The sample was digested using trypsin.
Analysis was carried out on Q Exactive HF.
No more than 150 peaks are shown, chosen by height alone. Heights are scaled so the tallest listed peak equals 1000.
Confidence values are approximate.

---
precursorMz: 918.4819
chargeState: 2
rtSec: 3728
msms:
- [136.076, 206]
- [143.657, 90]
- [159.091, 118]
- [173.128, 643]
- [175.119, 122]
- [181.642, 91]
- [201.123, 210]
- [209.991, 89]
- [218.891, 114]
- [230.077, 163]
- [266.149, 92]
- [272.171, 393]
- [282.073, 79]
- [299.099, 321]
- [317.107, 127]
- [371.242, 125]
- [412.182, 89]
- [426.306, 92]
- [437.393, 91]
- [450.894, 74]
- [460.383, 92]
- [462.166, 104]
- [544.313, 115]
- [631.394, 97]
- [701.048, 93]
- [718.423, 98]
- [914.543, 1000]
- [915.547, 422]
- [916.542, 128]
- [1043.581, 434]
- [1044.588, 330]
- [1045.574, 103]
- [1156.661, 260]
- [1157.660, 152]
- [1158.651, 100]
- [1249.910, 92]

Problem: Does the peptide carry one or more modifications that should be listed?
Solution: No reportable modification.

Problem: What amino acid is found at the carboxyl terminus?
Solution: R, arginine.

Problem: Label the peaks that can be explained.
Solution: {"175.119": "y1", "272.171": "y2", "371.242": "y3", "631.394": "y5", "718.423": "y6", "914.543": "y8", "1043.581": "y9", "1156.661": "y10", "201.123": "b2", "412.182": "b4-18", "173.128": "a2", "230.077": "int. ND", "299.099": "int. NDS-18", "317.107": "int. NDS", "544.313": "int. PVSFI", "136.076": "imm Y", "915.547": "y8+i", "1044.588": "y9+i", "1157.660": "y10+i"}

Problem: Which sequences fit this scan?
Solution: TVNDSYIEPVSFIVPR
Reliability: 99%

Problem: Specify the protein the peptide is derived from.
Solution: Coronin (Aud_001380, A0A8H3NKN8, Aspergillus udagawae), residues 344 to 359; number of other genes with the same peptide: 4.

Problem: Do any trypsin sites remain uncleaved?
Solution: Missed sites: 0.

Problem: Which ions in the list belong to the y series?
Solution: y1, y2, y3, y5, y6, y8, y9 and y10.

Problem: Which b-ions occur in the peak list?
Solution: b2.